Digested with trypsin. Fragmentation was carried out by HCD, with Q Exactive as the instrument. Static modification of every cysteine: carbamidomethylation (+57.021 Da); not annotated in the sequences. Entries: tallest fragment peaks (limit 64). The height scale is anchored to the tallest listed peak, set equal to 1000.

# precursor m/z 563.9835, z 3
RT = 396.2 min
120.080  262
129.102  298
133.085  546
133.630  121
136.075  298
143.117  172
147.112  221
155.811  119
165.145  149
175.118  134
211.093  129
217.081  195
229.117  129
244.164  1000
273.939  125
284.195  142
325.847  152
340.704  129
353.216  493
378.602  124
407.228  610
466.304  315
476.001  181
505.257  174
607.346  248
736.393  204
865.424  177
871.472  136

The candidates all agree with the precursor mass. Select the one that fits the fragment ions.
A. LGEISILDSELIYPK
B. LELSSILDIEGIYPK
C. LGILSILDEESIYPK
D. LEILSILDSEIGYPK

LGILSILDEESIYPK, choice C. Per candidate, the matched b and y ions number 3 for A, 4 for B, 7 for C and 3 for D.

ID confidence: 99%
Explained peaks:
| m/z | ion |
|---|---|
| 129.102 | y1-H2O |
| 136.075 | imm(Y) |
| 143.117 | a2 |
| 147.112 | y1 |
| 217.081 | int(ES) |
| 229.117 | int(LD) |
| 244.164 | y2 |
| 284.195 | b3 |
| 407.228 | y3 |
| 466.304 | b5-H2O |
| 607.346 | y5 |
| 736.393 | y6 |
| 865.424 | y7 |